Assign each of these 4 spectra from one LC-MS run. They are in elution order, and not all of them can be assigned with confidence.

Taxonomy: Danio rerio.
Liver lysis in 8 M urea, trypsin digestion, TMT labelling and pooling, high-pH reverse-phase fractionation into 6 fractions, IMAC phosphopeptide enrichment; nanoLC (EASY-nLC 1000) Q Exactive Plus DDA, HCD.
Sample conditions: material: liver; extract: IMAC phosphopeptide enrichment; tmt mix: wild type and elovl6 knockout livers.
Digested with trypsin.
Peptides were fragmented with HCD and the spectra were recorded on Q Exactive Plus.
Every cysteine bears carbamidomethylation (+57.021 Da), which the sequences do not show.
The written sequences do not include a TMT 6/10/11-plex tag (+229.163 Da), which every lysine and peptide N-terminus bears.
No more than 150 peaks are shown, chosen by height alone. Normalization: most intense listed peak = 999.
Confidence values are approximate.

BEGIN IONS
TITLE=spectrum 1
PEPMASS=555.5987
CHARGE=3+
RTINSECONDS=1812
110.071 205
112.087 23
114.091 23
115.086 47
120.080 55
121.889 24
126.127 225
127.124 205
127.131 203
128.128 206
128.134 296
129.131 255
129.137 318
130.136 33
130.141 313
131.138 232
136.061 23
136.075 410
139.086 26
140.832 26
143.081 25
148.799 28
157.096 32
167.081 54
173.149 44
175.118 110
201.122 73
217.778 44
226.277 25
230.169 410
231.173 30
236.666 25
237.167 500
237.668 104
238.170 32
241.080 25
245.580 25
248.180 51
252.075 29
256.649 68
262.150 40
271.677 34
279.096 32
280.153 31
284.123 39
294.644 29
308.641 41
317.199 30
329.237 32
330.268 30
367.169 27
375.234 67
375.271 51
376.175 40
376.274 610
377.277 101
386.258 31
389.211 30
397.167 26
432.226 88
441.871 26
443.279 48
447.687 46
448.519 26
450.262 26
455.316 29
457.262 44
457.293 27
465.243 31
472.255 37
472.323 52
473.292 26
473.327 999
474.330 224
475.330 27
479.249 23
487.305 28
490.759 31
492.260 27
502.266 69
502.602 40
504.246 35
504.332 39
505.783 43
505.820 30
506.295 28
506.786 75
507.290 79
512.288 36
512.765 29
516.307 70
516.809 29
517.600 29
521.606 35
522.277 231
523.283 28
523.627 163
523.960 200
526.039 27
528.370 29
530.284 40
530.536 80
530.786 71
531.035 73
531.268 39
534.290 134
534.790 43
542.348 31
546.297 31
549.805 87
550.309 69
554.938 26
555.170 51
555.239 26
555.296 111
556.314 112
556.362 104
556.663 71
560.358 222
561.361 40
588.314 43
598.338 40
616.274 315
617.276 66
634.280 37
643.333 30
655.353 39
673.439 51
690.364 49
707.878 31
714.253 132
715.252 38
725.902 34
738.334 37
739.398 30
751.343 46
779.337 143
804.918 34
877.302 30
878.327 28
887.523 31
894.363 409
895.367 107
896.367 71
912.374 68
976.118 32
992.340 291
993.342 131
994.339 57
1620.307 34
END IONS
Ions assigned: 376.274 y(1) +K | 473.327 y(2) +P | 237.167 y(2)(2+) | 560.358 y(3) +S | 673.439 y(4) +L | 317.199 b(1) +S | 432.226 b(2) +D | 714.253 b(4) +S[Phospho]D | 992.340 b(6) +YD | 455.316 y(2)-H2O | 542.348 y(3)-H2O | 271.677 y(3)-H2O(2+) | 616.274 b(4)-H3PO4 | 779.337 b(5)-H3PO4 | 894.363 b(6)-H3PO4 | 201.122 int LS | 279.096 int DY | 136.075 imm(Y) | 230.169 intact tag | 126.127 tag reporter | 127.124 tag reporter | 127.131 tag reporter | 128.128 tag reporter | 128.134 tag reporter | 129.131 tag reporter | 129.137 tag reporter | 130.136 tag reporter | 130.141 tag reporter | 131.138 tag reporter | 231.173 intact tag M+1 | 237.668 y(2)(2+) M+1 | 238.170 y(2)(2+) M+2 | 377.277 y(1) M+1 | 474.330 y(2) M+1 | 475.330 y(2) M+2 | 561.361 y(3) M+1 | 617.276 b(4)-H3PO4 M+1 | 715.252 b(4) M+1 | 895.367 b(6)-H3PO4 M+1 | 896.367 b(6)-H3PO4 M+2 | 993.342 b(6) M+1 | 994.339 b(6) M+2
Rank 1: SDS[Phospho]DYDLSPK [0.98]

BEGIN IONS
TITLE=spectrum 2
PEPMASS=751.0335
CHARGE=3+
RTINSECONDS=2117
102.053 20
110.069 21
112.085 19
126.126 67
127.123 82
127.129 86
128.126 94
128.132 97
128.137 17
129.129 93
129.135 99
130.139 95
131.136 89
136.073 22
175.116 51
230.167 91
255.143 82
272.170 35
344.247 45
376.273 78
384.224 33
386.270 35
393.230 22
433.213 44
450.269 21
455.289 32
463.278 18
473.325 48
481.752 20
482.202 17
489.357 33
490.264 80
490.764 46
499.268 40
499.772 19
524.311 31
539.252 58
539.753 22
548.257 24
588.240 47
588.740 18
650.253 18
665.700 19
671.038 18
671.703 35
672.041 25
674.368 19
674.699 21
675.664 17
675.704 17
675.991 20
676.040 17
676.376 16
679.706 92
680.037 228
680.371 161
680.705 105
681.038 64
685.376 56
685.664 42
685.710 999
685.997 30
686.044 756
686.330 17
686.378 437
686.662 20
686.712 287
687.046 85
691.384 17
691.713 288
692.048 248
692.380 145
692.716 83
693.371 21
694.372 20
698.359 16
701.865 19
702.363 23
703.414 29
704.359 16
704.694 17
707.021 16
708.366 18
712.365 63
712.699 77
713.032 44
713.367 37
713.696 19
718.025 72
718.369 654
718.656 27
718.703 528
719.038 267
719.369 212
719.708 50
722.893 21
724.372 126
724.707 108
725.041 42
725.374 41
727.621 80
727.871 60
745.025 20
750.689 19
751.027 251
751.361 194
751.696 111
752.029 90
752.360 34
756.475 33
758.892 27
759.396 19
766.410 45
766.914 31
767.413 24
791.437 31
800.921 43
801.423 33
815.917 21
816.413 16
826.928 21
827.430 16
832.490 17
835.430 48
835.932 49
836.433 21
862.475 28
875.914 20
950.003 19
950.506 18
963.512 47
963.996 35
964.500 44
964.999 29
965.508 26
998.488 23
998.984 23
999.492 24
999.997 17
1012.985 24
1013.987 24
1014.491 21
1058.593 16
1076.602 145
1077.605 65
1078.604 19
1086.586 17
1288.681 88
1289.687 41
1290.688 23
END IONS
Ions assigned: 175.116 y(1) +R | 272.170 y(2) +P | 791.437 y(7) | 862.475 y(8) +A | 963.512 y(9) +T | 1076.602 y(10) +L | 1288.681 y(12) +PD | 722.893 y(13)(2+) +R | 766.410 y(14)(2+) +S | 386.270 b(1) +R | 482.202 b(5)(2+) | 588.240 b(7)(2+) +PD | 255.143 y(2)-NH3 | 1058.593 y(10)-H2O | 800.921 y(15)-H3PO4(2+) | 455.289 b(2)-H3PO4 | 433.213 b(5)-H3PO4(2+) | 539.252 b(7)-H3PO4(2+) | 718.369 prec-H3PO4(3+) | 745.025 prec-H2O(3+) | 751.027 prec(3+) | 112.085 imm(R-NH3) | 136.073 imm(Y) | 230.167 intact tag | 126.126 tag reporter | 127.123 tag reporter | 127.129 tag reporter | 128.126 tag reporter | 128.132 tag reporter | 128.137 tag reporter | 129.129 tag reporter | 129.135 tag reporter | 130.139 tag reporter | 131.136 tag reporter | 539.753 b(7)-H3PO4(2+) M+1 | 588.740 b(7)(2+) M+1 | 718.703 prec-H3PO4(3+) M+1 | 719.038 prec-H3PO4(3+) M+2 | 719.369 prec-H3PO4(3+) M+3 | 751.361 prec(3+) M+1 | 751.696 prec(3+) M+2 | 752.029 prec(3+) M+3 | 766.914 y(14)(2+) M+1 | 767.413 y(14)(2+) M+2 | 801.423 y(15)-H3PO4(2+) M+1 | 1077.605 y(10) M+1 | 1078.604 y(10) M+2 | 1289.687 y(12) M+1 | 1290.688 y(12) M+2
Rank 1: RS[Phospho]S[Phospho]SRPDLTAVGYSLPR [0.45]; or RS[Phospho]SS[Phospho]RPDLTAVGYSLPR [0.45]; or RSS[Phospho]S[Phospho]RPDLTAVGYSLPR [0.10]

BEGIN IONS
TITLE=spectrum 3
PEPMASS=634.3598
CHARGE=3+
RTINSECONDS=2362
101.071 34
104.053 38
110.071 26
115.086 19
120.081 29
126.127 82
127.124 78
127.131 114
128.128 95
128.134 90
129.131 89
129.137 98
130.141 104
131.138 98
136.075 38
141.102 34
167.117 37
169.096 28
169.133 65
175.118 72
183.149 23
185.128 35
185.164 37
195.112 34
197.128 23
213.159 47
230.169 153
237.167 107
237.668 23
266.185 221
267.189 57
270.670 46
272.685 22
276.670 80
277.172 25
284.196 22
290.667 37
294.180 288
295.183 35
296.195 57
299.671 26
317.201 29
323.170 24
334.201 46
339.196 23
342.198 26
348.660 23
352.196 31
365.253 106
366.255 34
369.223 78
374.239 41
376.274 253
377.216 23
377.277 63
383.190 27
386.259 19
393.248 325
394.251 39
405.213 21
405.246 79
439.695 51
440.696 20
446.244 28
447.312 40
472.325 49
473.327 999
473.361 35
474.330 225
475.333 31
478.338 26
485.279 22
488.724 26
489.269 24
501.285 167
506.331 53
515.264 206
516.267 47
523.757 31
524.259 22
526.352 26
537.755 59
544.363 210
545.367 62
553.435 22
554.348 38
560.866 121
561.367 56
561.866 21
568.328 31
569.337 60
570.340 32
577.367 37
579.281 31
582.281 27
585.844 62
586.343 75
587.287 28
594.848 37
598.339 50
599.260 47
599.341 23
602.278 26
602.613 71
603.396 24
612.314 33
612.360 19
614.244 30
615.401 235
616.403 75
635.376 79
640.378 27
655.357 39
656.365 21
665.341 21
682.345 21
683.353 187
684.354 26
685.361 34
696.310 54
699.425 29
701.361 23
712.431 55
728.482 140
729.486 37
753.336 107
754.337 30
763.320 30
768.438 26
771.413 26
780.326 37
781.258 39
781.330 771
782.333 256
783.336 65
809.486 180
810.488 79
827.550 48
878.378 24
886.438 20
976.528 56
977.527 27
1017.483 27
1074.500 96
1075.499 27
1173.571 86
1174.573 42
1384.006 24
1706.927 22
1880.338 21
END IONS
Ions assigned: 376.274 y(1) +K | 473.327 y(2) +P | 237.167 y(2)(2+) | 544.363 y(3) +A | 272.685 y(3)(2+) | 615.401 y(4) +A | 728.482 y(5) +I | 827.550 y(6) +V | 560.866 y(9)(2+) +PPV | 317.201 b(1) +S | 446.244 b(2) +E | 781.330 b(5) +S[Phospho]PA | 878.378 b(6) +P | 1074.500 b(8) +PV | 1173.571 b(9) +V | 526.352 y(3)-H2O | 515.264 b(3)-H3PO4 | 612.314 b(4)-H3PO4 | 683.353 b(5)-H3PO4 | 763.320 b(5)-H2O | 976.528 b(8)-H3PO4 | 753.336 a(5) | 141.102 int PA-CO | 167.117 int PP-CO | 169.096 int PA | 169.133 int PV-CO | 185.128 int IA | 185.164 int VI-CO | 195.112 int PP | 197.128 int PV | 213.159 int VI | 284.196 int VIA | 294.180 int PPV | 296.195 int PVV | 393.248 int PPVV | 506.331 int PPVVI | 577.367 int PPVVIA | 230.169 intact tag | 126.127 tag reporter | 127.124 tag reporter | 127.131 tag reporter | 128.128 tag reporter | 128.134 tag reporter | 129.131 tag reporter | 129.137 tag reporter | 130.141 tag reporter | 131.138 tag reporter | 237.668 y(2)(2+) M+1 | 295.183 int PPV M+1 | 377.277 y(1) M+1 | 394.251 int PPVV M+1 | 474.330 y(2) M+1 | 475.333 y(2) M+2 | 516.267 b(3)-H3PO4 M+1 | 545.367 y(3) M+1 | 561.367 y(9)(2+) M+1 | 561.866 y(9)(2+) M+2 | 616.403 y(4) M+1 | 684.354 b(5)-H3PO4 M+1 | 729.486 y(5) M+1 | 754.337 a(5) M+1 | 782.333 b(5) M+1 | 783.336 b(5) M+2 | 977.527 b(8)-H3PO4 M+1 | 1075.499 b(8) M+1 | 1174.573 b(9) M+1
Rank 1: SES[Phospho]PAPPVVIAAPK [0.99]

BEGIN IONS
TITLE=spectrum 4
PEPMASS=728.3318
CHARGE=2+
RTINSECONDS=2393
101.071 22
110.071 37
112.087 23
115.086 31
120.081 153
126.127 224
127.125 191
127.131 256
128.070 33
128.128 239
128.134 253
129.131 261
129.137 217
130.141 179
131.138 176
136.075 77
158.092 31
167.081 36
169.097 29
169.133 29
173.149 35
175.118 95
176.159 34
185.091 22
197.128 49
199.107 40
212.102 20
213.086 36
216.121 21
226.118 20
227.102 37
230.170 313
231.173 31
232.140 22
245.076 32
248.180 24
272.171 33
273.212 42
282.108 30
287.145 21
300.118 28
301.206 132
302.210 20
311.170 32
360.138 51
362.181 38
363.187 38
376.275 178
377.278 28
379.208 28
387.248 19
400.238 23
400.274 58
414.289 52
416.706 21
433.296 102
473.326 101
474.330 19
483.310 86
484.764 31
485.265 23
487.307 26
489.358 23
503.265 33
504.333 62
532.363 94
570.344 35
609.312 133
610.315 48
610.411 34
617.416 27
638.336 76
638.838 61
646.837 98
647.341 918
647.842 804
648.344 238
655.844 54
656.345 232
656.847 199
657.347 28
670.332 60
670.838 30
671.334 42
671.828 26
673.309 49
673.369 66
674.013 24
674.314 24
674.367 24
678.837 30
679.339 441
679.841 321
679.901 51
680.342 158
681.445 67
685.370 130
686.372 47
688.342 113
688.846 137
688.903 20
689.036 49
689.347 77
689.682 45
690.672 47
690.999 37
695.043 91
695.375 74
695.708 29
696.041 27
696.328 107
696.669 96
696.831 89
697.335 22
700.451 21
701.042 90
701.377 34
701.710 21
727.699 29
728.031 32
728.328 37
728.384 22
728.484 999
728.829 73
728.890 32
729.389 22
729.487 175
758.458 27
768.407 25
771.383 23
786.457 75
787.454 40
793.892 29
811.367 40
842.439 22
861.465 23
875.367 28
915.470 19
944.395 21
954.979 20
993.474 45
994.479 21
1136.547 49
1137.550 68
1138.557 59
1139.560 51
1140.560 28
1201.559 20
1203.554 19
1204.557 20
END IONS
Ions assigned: 175.118 y(1) +R | 232.140 y(2) +G | 379.208 y(3) +F | 673.309 y(5) +M[Oxidation]F | 875.367 y(7) +SD | 301.206 b(1) +A | 414.289 b(2) +I | 158.092 y(1)-NH3 | 362.181 y(3)-NH3 | 609.312 y(5)-CH4SO | 811.367 y(7)-CH4SO | 944.395 y(8)-H3PO4 | 483.310 b(3)-H3PO4 | 570.344 b(4)-H3PO4 | 685.370 b(5)-H3PO4 | 273.212 a(1) | 679.339 prec-H3PO4(2+) | 696.328 prec-CH4SO(2+) | 728.328 prec(2+) | 112.087 imm(R-NH3) | 120.081 imm(F) | 230.170 intact tag | 126.127 tag reporter | 127.125 tag reporter | 127.131 tag reporter | 128.128 tag reporter | 128.134 tag reporter | 129.131 tag reporter | 129.137 tag reporter | 130.141 tag reporter | 131.138 tag reporter | 231.173 intact tag M+1 | 302.210 b(1) M+1 | 610.315 y(5)-CH4SO M+1 | 674.314 y(5) M+1 | 679.841 prec-H3PO4(2+) M+1 | 680.342 prec-H3PO4(2+) M+2 | 686.372 b(5)-H3PO4 M+1 | 696.831 prec-CH4SO(2+) M+1 | 697.335 prec-CH4SO(2+) M+2
Rank 1: AIS[Phospho]SDM[Oxidation]FFGR [0.98]